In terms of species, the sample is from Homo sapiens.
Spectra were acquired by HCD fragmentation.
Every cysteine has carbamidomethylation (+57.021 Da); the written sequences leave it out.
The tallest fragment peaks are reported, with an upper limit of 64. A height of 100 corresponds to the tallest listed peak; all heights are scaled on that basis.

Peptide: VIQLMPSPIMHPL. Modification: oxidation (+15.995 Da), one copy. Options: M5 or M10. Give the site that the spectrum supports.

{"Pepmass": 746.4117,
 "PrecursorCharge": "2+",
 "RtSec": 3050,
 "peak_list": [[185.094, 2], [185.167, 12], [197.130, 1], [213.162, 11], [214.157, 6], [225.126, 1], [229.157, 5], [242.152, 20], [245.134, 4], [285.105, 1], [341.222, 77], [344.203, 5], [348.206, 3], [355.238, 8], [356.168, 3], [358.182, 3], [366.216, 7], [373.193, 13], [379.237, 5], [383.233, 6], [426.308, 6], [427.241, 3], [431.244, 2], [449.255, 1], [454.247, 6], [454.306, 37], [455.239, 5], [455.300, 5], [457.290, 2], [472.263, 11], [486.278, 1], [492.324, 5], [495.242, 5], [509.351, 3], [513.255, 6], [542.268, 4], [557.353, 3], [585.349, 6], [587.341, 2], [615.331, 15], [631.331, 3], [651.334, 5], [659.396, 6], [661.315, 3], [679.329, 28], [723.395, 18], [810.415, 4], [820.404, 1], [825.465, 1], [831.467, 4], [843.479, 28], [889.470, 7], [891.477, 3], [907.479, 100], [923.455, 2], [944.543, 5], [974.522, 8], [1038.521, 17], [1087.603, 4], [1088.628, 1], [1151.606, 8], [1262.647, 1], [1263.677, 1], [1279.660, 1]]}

Evidence: b5 at 585.349, y6 at 723.395 and y8 at 907.479. Fits M10. Does not fit M5. The site is M10, and the peptide is written VIQLMPSPIM(ox)HPL.

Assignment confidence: confident, 99%
Annotated peaks:
mz,ion
185.094,internal-PS
185.167,a2
213.162,b2
214.157,internal-IQ-CO
229.157,y2
242.152,internal-IQ
245.134,internal-LM
285.105,internal-M(ox)H
341.222,b3
348.206,y3-H2O
355.238,internal-IQL
358.182,internal-PIM(ox)
366.216,y3
373.193,internal-QLM
426.308,a4
449.255,y4-CH4SO
454.247,y8²⁺
454.306,b4
486.278,internal-IQLM
495.242,y4-H2O
513.255,y4
542.268,internal-PSPIM(ox)
557.353,a5
585.349,b5
631.331,y11-H2O²⁺
659.396,y6-CH4SO
679.329,internal-PSPIM(ox)H
723.395,y6
843.479,y8-CH4SO
889.470,y8-H2O
907.479,y8
974.522,y9-CH4SO
1038.521,y9
1087.603,y10-CH4SO
1151.606,y10
1262.647,y11-NH3
1263.677,b11
1279.660,y11